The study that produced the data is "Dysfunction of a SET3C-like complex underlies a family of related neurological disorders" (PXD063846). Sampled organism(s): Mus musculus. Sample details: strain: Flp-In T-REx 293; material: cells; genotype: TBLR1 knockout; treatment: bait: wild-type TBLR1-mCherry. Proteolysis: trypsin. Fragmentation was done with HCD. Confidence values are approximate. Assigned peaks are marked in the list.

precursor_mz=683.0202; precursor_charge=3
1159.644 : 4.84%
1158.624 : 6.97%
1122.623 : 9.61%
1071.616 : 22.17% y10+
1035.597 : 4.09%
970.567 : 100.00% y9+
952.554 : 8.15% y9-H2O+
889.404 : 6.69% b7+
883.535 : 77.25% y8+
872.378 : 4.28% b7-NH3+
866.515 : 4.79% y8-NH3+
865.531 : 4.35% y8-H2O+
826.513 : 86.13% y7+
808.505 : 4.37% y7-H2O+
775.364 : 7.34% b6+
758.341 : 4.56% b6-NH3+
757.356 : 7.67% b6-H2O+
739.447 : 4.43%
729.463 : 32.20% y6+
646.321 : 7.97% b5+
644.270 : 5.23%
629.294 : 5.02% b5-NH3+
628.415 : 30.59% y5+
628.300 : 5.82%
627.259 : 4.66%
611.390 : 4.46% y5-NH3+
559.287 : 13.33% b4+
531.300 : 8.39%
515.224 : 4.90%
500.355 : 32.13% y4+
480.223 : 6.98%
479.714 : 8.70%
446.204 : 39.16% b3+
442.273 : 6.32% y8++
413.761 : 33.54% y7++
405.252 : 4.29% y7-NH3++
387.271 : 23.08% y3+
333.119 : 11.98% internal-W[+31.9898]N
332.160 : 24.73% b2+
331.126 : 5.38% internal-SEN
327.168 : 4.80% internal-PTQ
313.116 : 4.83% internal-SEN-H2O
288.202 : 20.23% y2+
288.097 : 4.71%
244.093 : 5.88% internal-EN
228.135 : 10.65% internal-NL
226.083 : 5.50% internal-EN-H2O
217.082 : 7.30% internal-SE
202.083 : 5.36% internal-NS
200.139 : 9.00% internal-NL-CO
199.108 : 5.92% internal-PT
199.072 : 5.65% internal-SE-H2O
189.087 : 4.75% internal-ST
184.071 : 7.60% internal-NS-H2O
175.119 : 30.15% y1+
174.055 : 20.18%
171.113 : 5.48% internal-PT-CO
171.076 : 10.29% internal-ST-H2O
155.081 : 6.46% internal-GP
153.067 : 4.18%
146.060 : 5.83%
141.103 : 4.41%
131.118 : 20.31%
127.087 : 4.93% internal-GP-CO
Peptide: IW[+31.9898]NLSENSTSGPTQLVLR
Probability: 0.90
Calculated mass: 2046.0382 Da
Mass error: +0.3 ppm
Bonds covered: 16 of 17
From protein: F-box-like/WD repeat-containing protein TBL1XR1 (Tbl1xr1, Q8BHJ5)
Species: Mus musculus
Measured neutral mass: 2046.039 Da